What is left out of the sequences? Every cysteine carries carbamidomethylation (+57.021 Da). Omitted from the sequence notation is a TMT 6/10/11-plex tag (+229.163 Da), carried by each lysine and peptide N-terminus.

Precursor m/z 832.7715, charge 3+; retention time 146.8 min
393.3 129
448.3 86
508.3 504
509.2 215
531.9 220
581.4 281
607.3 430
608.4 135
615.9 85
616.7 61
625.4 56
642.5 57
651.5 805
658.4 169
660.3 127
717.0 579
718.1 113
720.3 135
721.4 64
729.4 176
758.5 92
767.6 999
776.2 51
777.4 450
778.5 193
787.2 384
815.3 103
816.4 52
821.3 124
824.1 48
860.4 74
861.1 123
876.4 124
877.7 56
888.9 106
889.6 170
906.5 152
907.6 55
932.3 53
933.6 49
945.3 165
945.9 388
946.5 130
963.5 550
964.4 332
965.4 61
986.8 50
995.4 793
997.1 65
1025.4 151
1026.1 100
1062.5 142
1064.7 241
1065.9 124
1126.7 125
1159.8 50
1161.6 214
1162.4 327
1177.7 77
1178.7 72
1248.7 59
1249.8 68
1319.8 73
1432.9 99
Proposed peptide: NQSVAFGEVSALTGEGIVDFAR
P(correct): 99%
Modifications: only the fixed ones
Chemical formula: C107[13C]4H175N28[15N]O36
Calculated monoisotopic mass: 2495.2859 Da
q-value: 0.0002
Measured neutral mass: 2495.293 Da
Stretches of unproven order: N1-V4, S10-A11, F20-R22
Identified fragments:
mz,ion
393.3,y3
508.3,y4
509.2,y4 13C
531.9,b8 2+
607.3,y5
608.4,y5 13C
651.5,b11-H2O 2+
658.4,b4
660.3,b11 2+
717.0,b12 2+
720.3,y6
721.4,y6 13C
729.4,b5
758.5,b13-H2O 2+
767.6,b13 2+
777.4,y7
778.5,y7 13C
787.2,b14-H2O 2+
860.4,b15 2+
876.4,b6
888.9,b16 2+
906.5,y8
907.6,y8 13C
933.6,b7
945.9,b17 2+
946.5,y9-NH3
963.5,y9
964.4,y9 13C
995.4,b18 2+
1062.5,b8
1161.6,b9
1177.7,y11
1178.7,y11 13C
1319.8,b11
1432.9,b12

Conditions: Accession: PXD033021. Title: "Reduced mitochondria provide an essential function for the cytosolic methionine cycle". Species: Paratrimastix pyriformis. Protease for the digest: trypsin. Which instrument and fragmentation? Orbitrap Fusion and CID. Fragment tolerance: 0.5 m/z.